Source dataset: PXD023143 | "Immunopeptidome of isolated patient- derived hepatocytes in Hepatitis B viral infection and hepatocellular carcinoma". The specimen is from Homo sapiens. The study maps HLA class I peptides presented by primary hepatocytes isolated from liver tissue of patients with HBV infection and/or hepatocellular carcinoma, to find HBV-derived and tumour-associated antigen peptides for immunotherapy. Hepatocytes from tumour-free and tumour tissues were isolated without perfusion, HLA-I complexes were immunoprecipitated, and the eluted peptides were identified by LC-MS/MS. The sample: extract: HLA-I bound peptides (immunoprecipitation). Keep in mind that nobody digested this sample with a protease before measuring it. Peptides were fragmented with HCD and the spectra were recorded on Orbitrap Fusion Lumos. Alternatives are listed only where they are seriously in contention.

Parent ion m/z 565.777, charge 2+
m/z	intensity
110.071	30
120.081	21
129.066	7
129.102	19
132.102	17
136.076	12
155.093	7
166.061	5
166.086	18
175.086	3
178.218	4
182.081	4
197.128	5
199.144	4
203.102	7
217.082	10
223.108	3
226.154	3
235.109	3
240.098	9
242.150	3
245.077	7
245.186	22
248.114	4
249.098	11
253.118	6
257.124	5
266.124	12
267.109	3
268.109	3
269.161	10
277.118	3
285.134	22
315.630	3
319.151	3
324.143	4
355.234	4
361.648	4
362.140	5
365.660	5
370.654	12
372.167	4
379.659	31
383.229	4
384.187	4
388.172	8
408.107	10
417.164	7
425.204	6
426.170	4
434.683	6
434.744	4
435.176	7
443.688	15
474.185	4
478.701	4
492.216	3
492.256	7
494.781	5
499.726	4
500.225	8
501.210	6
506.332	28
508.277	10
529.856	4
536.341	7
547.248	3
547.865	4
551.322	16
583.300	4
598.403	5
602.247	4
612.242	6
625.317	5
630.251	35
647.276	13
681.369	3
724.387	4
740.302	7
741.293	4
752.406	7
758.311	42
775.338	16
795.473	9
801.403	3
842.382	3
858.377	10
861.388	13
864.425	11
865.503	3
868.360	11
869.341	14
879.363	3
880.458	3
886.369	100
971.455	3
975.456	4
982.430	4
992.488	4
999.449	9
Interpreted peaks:
886.369 → b_7
758.311 → b_6
630.251 → b_5
379.659 → b_6²⁺
110.071 → imm H
285.134 → b_2
245.186 → y_2
120.081 → imm F
132.102 → y_1
443.688 → b_7²⁺
869.341 → b_7-NH3
370.654 → b_6-H2O²⁺
868.360 → b_7-H2O
858.377 → a_7
217.082 → internal SE
999.449 → b_8
500.225 → b_8²⁺
740.302 → b_6-H2O
435.176 → b_7-NH3²⁺
434.683 → b_7-H2O²⁺
501.210 → b_4
612.242 → b_5-H2O
257.124 → internal QQ
982.430 → b_8-NH3
355.234 → y_3-H2O
372.167 → b_3
474.185 → internal SEEQ
315.630 → b_5²⁺
971.455 → a_8
242.150 → internal QL
Sequence: FHSEEQQLL
ID confidence: very strong, 99%
Other contenders: none found
Mods: none
Monoisotopic mass: 1129.5404 Da
Matched intensity: 51%
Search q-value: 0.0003
From protein: Transcription initiation factor IIA subunit 1 (GTF2A1, P52655)
Location: 59-67
Organism: Homo sapiens
Residues the ladder does not order: F1-H2